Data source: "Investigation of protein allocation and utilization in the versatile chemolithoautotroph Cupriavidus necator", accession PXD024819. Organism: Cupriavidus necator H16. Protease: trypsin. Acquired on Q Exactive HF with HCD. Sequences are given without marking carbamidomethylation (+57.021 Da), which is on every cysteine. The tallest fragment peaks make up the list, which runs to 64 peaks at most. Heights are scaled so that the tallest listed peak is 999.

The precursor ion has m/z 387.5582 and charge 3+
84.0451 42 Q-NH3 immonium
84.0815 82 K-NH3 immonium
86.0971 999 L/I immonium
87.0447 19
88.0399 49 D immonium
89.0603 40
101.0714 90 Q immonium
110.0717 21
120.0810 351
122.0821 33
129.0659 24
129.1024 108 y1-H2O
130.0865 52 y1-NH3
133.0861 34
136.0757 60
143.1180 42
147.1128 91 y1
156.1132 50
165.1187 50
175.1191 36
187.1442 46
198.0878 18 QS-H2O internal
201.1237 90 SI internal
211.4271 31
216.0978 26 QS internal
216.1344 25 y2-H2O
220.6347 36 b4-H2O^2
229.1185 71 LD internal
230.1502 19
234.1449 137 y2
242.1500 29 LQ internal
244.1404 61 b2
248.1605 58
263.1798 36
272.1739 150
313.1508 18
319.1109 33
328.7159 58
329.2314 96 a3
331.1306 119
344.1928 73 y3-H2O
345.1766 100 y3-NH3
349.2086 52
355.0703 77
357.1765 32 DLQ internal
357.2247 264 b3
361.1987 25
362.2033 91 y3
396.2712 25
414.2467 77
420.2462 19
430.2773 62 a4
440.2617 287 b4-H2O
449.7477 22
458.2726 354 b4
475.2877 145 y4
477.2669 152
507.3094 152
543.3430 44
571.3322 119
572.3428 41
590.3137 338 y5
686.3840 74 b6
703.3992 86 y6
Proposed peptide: RSITLDLQSK - 0.99
Modifications: none
Calculated monoisotopic mass: 1159.6561 Da
Precursor error: -2.9 ppm
Backbone bonds with an ion: 8 of 9
Protein match: CoA transferase (H16_B1449, Q0K187)
Location: 77-86
Protein's organism: Cupriavidus necator
Neutral mass: 1159.653 Da
Order taken from the database: R1-S2